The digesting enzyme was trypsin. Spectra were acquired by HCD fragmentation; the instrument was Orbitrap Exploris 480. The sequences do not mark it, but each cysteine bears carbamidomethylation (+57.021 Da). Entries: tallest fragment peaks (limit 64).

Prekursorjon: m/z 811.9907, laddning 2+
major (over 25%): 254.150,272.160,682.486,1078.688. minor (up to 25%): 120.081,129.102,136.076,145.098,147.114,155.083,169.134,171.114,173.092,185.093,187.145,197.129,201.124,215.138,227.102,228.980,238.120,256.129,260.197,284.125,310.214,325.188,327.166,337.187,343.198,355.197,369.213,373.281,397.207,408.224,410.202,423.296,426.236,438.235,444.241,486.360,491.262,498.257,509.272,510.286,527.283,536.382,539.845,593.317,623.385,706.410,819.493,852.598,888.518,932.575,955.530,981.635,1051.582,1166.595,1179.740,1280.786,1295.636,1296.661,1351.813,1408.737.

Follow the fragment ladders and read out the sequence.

The precursor, m/z 811.9907 with charge state 2+, has neutral mass 1621.967 Da.

The y ladder begins at 19.018 (water plus a proton) and is read from the C-terminus:
y1 147.114: +128.096 = K
y2 260.197: +113.083 = L/I
y3 373.281: +113.084 = L/I
y4 486.360: +113.079 = L/I
y6 682.486: +196.126 = a mass that would fit P + V
y8 852.598: +170.112 = a mass that would fit A + V, or G + L/I
y9 981.635: +129.037 = E
y10 1078.688: +97.053 = P
y11 1179.740: +101.052 = T
y12 1280.786: +101.046 = T
y13 1351.813: +71.027 = A
MH+ minus the last y ion: 271.16 = unidentified residues

From the N-terminus, the b series, with one proton (1.007) as its origin:
b2 173.092: +172.085 = a mass that would fit A + T
b3 272.160: +99.068 = V
b4 343.198: +71.038 = A
b5 444.241: +101.043 = T

Together the steps give [172.085]VATTPE[170.112][196.126]LLLK, with each open stretch written as its mass. Read L as L or I.

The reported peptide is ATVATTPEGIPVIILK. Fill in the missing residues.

AT accounts for the 172.085 gap (calc. 172.085).
GI accounts for the 170.112 gap (calc. 170.106).
PV accounts for the 196.126 gap (calc. 196.121).
Its calculated mass is 1621.965 Da, and the precursor gives 1621.967.

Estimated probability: 99%
Peaks accounted for:
ion	m/z
y1-H2O	129.102
a2	145.098
y1	147.114
b2-H2O	155.083
internal-PV-CO	169.134
internal-VA	171.114
b2	173.092
internal-PV	197.129
internal-TV	201.124
internal-PE	227.102
b3-H2O	254.150
y2	260.197
b3	272.160
internal-PEG	284.125
internal-IPV	310.214
b4-H2O	325.188
b4	343.198
y3	373.281
internal-PEGI	397.207
internal-IPVI	423.296
b5-H2O	426.236
b5	444.241
y4	486.360
b6-H2O	527.283
internal-PVIIL	536.382
y10++	539.845
y6	682.486
y8	852.598
y9	981.635
y10	1078.688
y11	1179.740
y12	1280.786
y13	1351.813